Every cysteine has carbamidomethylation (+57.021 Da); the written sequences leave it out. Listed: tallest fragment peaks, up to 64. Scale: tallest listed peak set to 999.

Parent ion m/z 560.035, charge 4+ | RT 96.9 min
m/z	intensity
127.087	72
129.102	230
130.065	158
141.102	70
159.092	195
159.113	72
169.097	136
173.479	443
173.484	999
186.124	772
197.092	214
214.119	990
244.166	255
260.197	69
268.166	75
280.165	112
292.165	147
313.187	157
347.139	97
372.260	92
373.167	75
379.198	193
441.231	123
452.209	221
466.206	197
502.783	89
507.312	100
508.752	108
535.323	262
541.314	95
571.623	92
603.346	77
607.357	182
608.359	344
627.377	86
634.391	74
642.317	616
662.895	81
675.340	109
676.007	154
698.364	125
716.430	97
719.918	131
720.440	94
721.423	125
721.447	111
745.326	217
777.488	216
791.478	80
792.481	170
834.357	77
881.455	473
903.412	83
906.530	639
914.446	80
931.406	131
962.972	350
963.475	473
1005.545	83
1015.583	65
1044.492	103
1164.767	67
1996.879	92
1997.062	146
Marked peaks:
y2 +PK	244.17
y3 +K	372.26
y4 +Y	535.32
y4++	268.17
y5 +V	634.39
y6 +S	721.42
y7 +C	881.46
y7++	441.23
y13+++	571.62
y14++ +D	914.45
y15++ +P	962.97
y15+++	642.32
y16+++ +V	675.34
b2 +VN	214.12
b3 +V	313.19
y1-H2O	129.10
b2-NH3	197.09
a2	186.12
int CSV	347.14
int PDDRFN	745.33
imm W	159.09
y15++ iso1	963.48
Putative IDs: {"VNVPDDRFNWLCSVYKPK": "very strong, 99%"}
Modified residues: only the fixed ones; Molecular formula: C102H153N27O28S; Calculated mass: 2236.1099 Da; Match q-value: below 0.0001; From protein: Obg-like ATPase 1 (CHLRE_02g104900v5, A8I495); Protein positions: 63-80

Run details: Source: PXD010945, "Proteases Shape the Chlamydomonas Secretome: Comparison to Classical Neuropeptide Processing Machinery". Sample from Chlamydomonas reinhardtii. Experimental condition: material: soluble secretome of mating gametes; extract: SDS-PAGE gel slice, tryptic digest. Digested with trypsin. Run on Orbitrap Fusion, fragmented with HCD.